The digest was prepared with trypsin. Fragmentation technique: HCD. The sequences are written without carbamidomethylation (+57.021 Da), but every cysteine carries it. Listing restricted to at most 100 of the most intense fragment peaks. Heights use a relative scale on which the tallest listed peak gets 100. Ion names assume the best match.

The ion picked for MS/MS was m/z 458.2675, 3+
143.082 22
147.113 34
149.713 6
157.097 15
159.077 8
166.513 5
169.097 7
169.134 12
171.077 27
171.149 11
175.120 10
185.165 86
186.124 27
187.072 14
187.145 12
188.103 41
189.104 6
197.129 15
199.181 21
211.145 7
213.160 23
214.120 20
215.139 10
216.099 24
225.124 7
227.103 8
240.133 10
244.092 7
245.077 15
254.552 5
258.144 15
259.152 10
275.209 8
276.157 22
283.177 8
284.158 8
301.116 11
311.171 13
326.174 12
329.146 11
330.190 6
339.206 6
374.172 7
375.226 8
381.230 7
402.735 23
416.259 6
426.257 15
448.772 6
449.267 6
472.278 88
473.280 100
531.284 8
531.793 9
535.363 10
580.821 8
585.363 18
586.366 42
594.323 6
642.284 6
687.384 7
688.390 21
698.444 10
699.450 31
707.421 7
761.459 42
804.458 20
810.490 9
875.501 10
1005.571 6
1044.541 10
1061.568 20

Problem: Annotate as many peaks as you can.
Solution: y1 (147.113) | y2 (275.209) | y4 (535.363) | y6 (761.459) | y6 2+ (381.230) | y7 (875.501) | y9 (1061.568) | y9 2+ (531.284) | y10 2+ (580.821) | b2 (213.160) | y9-NH3 (1044.541) | b6-H2O (594.323) | a2 (185.165) | int. GEN (301.116) | int. PEF (374.172)

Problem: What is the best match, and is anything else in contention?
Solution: LVVGENPEFIKK, probability 99%
Looks chimeric with: NTLIPVEK/2 at m/z 457.27, with b2 (216.099) | y2 (276.157) | y3 (375.226) | y4 (472.278) | y5 (585.363) | y6 (698.444)